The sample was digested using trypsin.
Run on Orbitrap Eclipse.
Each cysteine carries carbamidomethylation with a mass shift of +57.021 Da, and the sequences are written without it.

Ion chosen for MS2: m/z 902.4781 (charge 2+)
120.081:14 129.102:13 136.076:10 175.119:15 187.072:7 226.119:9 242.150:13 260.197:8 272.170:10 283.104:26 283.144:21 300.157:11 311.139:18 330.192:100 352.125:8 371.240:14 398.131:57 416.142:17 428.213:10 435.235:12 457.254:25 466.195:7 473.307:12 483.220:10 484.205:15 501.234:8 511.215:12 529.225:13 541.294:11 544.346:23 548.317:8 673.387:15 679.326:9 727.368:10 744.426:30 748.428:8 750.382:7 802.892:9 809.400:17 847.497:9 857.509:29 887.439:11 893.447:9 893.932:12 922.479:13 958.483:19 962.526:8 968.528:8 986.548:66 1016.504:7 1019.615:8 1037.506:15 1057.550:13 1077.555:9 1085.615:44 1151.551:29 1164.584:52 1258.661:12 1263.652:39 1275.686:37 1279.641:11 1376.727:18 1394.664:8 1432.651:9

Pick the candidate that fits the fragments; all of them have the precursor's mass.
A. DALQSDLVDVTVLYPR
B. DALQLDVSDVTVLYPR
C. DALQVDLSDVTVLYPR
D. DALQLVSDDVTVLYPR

Option D: DALQLVSDDVTVLYPR. Matching b and y ions: 11 for A, 13 for B, 11 for C and 15 for D.

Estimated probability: 0.99
Assignments:
m/z 136.076: Imm-Y
m/z 175.119: y_1
m/z 187.072: b_2
m/z 272.170: y_2
m/z 300.157: b_3
m/z 428.213: b_4
m/z 435.235: y_3
m/z 541.294: b_5
m/z 548.317: y_4
m/z 748.428: y_6
m/z 847.497: y_7
m/z 962.526: y_8
m/z 1077.555: y_9
m/z 1164.584: y_10
m/z 1263.652: y_11
m/z 1376.727: y_12
Likely interfering peptide: YFVDKNDLTTAVMMR, charge 2, m/z 902.44; its peaks: b_2 311.139, y_7 809.400, y_8 922.479, y_9 1037.506, y_10 1151.551, y_11 1279.641, y_12 1394.664